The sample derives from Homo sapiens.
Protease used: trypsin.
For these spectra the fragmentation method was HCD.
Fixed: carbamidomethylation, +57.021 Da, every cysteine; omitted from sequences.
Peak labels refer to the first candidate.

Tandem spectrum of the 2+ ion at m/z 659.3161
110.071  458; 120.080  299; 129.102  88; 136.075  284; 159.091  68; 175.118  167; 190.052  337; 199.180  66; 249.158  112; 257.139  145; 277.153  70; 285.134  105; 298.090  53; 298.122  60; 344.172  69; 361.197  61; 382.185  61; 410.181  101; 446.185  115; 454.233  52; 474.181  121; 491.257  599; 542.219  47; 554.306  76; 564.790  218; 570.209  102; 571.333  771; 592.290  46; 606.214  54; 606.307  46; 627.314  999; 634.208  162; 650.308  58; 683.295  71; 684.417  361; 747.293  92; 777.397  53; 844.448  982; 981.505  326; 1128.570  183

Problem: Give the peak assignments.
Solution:
* 175.12 = y1+ +R
* 361.20 = y2+ +W
* 571.33 = y4+ +PL
* 684.42 = y5+ +I
* 844.45 = y6+ +C
* 981.51 = y7+ +H
* 491.26 = y7++
* 1128.57 = y8+ +F
* 564.79 = y8++
* 190.05 = b1+ +[Acetyl]-M[Oxidation]
* 474.18 = b3+ +FH
* 634.21 = b4+ +C
* 747.29 = b5+ +I
* 344.17 = y2-NH3+
* 554.31 = y4-NH3+
* 410.18 = b3-CH4SO+
* 570.21 = b4-CH4SO+
* 683.30 = b5-CH4SO+
* 446.19 = a3+
* 606.21 = a4+
* 627.31 = p-CH4SO++
* 650.31 = p-H2O++
* 257.14 = int FH-CO
* 285.13 = int FH
* 110.07 = Imm-H
* 120.08 = Imm-F
* 159.09 = Imm-W

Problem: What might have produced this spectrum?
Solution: [Acetyl]-M[Oxidation]FHCIPLWR (0.99)

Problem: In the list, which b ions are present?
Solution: b1, b3, b4 and b5.

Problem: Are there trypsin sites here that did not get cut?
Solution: No.